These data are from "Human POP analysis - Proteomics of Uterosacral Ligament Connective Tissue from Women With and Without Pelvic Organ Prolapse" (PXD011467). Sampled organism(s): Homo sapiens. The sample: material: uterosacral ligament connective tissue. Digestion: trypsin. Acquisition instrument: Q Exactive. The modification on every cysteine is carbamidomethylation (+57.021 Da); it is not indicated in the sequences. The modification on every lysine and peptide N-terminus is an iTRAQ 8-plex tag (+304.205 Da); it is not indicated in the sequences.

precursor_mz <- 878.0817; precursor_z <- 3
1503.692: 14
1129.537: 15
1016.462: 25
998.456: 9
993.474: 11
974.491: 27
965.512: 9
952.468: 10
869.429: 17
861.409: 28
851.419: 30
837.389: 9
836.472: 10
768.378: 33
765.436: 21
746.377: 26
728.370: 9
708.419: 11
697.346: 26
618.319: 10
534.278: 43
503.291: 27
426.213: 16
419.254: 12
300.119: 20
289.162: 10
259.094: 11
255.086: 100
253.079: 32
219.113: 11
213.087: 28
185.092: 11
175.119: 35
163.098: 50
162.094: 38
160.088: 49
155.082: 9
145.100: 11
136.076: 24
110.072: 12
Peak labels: y1 (175.119), y2 (289.162), y4 (503.291), y5 (618.319), y6 (746.377), y7 (861.409), y8 (974.491), y13 (1503.692), b1 (419.254), b2 (534.278), b3 (697.346), b4 (768.378), b5 (869.429), b6 (1016.462), b7 (1129.537), y6-H2O (728.370), b5-H2O (851.419), b6-CH4SO (952.468), b6-H2O (998.456), internal-PD-CO (185.092), internal-PD (213.087), internal-PDS (300.119), Imm-Y (136.076)
Match: NDYATM[Oxidation]LPDSTEIDQDTINR (0.99)
Chemical formula: C102[13C]7H174N29[15N]O43S
Mass error: -1.7 ppm
Share of listed intensity explained: 54%
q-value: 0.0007
Source protein: Collagen alpha-2(VI) chain (COL6A2, P12110)
Organism: Homo sapiens
Residues whose order the peaks leave open: P8-E12, T17-I18